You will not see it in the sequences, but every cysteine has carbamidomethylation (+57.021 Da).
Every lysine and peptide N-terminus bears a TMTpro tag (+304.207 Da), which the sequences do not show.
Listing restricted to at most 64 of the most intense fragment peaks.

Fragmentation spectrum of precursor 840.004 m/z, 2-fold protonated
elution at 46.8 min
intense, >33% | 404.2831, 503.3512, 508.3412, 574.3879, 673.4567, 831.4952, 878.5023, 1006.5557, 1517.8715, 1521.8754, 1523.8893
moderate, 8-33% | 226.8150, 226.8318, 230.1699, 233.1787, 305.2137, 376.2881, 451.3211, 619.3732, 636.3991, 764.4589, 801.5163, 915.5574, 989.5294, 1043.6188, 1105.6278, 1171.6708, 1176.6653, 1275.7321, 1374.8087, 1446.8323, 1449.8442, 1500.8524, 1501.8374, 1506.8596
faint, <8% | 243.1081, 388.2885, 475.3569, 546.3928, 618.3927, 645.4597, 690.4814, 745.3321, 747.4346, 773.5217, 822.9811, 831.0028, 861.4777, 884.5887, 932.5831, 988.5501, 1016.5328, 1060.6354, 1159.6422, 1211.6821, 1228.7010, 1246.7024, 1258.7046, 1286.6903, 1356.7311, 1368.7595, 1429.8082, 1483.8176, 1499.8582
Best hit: VVAVQNQQGK
Reliability: secure
Modifications: only the fixed ones | Formula: C61[13C]14H129N17[15N]4O21 | Explained intensity: 66% | Measured neutral mass: 1677.993 Da
Identified fragments: 243.1081 (int(QN)); 305.2137 (whole tag); 376.2881 (a1); 404.2831 (b1); 451.3211 (y1); 475.3569 (a2); 503.3512 (b2); 508.3412 (y2); 546.3928 (a3); 574.3879 (b3); 618.3927 (y3-H2O); 619.3732 (y3-NH3); 636.3991 (y3); 645.4597 (a4); 673.4567 (b4); 747.4346 (y4-NH3); 764.4589 (y4); 773.5217 (a5); 801.5163 (b5); 831.0028 (parent-H2O^2+); 831.4952 (parent-NH3^2+); 861.4777 (y5-NH3); 878.5023 (y5); 915.5574 (b6); 989.5294 (y6-NH3); 1006.5557 (y6); 1043.6188 (b7); 1105.6278 (y7); 1159.6422 (y8-NH3); 1171.6708 (b8); 1176.6653 (y8); 1228.7010 (b9); 1258.7046 (y9-NH3); 1275.7321 (y9)

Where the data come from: Digest: trypsin. Recorded on Orbitrap Fusion Lumos.